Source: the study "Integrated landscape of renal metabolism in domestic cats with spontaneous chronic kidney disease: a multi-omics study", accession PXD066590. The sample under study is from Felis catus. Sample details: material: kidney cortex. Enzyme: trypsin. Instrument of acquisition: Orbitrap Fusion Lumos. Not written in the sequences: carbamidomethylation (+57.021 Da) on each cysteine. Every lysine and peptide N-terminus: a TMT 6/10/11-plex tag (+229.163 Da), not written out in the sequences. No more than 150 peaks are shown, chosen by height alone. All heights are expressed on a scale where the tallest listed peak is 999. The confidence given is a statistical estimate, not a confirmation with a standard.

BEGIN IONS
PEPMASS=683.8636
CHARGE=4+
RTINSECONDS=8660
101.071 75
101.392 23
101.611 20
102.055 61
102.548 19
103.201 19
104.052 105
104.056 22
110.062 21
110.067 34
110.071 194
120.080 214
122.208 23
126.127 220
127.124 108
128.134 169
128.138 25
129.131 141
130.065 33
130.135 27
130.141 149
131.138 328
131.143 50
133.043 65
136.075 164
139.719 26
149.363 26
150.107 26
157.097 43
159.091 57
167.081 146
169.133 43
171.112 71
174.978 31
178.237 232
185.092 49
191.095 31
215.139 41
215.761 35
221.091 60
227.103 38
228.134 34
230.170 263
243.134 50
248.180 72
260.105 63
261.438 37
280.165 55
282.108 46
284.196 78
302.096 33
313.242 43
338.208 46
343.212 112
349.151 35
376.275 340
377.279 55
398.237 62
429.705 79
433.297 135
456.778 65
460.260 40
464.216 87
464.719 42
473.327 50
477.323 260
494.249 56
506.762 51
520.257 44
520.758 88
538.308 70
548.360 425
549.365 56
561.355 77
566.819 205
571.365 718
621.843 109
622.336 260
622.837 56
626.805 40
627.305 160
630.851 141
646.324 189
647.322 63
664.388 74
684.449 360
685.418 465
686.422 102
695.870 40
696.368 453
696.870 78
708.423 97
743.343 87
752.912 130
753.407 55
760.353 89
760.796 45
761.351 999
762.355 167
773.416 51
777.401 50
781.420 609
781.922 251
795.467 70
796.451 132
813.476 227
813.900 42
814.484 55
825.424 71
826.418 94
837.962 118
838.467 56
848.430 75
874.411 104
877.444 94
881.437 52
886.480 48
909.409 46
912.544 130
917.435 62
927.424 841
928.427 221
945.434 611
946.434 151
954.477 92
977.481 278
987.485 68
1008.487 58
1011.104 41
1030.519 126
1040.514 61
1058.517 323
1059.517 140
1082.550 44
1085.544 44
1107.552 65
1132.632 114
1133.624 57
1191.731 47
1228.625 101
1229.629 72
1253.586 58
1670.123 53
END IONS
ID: TEGEDPSLLGLMQGYVQHATK
Estimated probability: 99%
Modified residues: only the fixed ones
Molecular formula: C114[13C]8H196N28[15N]2O38S
Precursor error: -0.1 ppm
Explained intensity: 66%
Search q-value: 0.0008
Protein: Apolipoprotein C-III (APOC3, A0ABI7YC48)
Position in protein: 69-89
Protein's organism: Felis catus
Neutral mass: 2731.425 Da
Termini: one end was not made by the enzyme
Identified fragments: 761.351 b5, 927.424 b7-H2O, 945.434 b7, 781.420 y12^2, 696.368 y10^2, 548.360 y3, 376.275 y1, 131.138 tag reporter, 1058.517 b8, 230.170 whole tag, 477.323 y2, 622.336 y9-NH3^2, 781.922 y12^2+i, 813.476 y5, 928.427 b7-H2O+i, 126.127 tag reporter, 566.819 y8^2, 110.071 imm(H), 646.324 b4, 128.134 tag reporter, 762.355 b5+i, 136.075 imm(Y), 946.434 b7+i, 130.141 tag reporter, 167.081 int PS-H2O, 630.851 y9^2, 129.131 tag reporter, 1059.517 b8+i, 796.451 y5-NH3, 752.912 y11^2, 912.544 y6, 1030.519 a8, 837.962 y13^2, 1132.632 y8, 343.212 y4^2, 621.843 y9-H2O^2, 127.124 tag reporter, 104.052 imm(M), 1228.625 b10, 743.343 b5-H2O, 696.870 y10^2+i, 284.196 int LLG, 101.071 imm(Q), 1229.629 b10+i, 171.112 int LG, 795.467 y5-H2O, 538.308 y7^2, 456.778 y6^2, 647.322 b4+i, 260.105 int MQ, 917.435 a7, 398.237 y5-H2O^2, 1040.514 b8-H2O, 102.055 imm(E), 221.091 int GY, 549.365 y3+i, 838.467 y13^2+i, 622.837 y9-NH3^2+i, 377.279 y1+i, 814.484 y5+i, 753.407 y11^2+i, 131.143 tag reporter, 185.092 int PS, 157.097 int PS-CO, 460.260 b2, 349.151 int QGY, 228.134 int VQ, 302.096 int GED, 130.135 tag reporter, 128.138 tag reporter